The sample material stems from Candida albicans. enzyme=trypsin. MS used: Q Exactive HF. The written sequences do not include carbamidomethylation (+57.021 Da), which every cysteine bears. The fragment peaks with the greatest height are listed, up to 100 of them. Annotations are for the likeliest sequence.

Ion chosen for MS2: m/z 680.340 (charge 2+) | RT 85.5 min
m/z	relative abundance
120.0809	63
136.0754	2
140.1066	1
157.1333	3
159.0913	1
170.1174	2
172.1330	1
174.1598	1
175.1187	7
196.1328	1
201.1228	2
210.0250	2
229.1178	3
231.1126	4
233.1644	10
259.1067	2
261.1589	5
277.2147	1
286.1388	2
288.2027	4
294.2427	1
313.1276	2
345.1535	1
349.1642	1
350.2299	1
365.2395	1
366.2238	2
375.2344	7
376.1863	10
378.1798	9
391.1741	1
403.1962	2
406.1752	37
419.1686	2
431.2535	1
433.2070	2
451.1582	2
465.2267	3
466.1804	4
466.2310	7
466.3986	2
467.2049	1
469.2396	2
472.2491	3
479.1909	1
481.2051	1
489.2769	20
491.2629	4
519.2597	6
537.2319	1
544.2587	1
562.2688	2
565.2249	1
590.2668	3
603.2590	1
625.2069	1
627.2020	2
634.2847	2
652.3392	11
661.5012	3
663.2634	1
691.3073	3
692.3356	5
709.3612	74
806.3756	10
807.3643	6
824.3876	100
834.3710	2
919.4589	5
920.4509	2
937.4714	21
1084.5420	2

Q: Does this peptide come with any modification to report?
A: No, none to report.

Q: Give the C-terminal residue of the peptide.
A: That is arginine (R).

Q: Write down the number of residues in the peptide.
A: 11 residues in total.

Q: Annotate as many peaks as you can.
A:
y(1) +R: 175.1187
y(2) +L: 288.2027
y(3) +S: 375.2344
y(4) +N: 489.2769
y(5) +Y: 652.3392
y(6) +G: 709.3612
y(7) +D: 824.3876
y(8) +L: 937.4714
y(8)(2+): 469.2396
y(9) +F: 1084.5420
y(4)-17: 472.2491
y(6)-17: 692.3356
y(7)-18: 806.3756
y(7)-17: 807.3643
y(8)-18: 919.4589
y(8)-17: 920.4509
b(2)-17: 259.1067
b(3)-17: 406.1752
b(4)-17: 519.2597
b(5)-17: 634.2847
b(6)-17: 691.3073
internal-SL: 201.1228
internal-LD: 229.1178
internal-FL-28: 233.1644
internal-FL: 261.1589
internal-LDG: 286.1388
internal-FLD: 376.1863
internal-FLDG: 433.2070
immonium F: 120.0809
immonium Y: 136.0754

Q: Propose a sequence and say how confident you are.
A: QFFLDGYNSLR (prob. 0.99)

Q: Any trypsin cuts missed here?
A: Zero.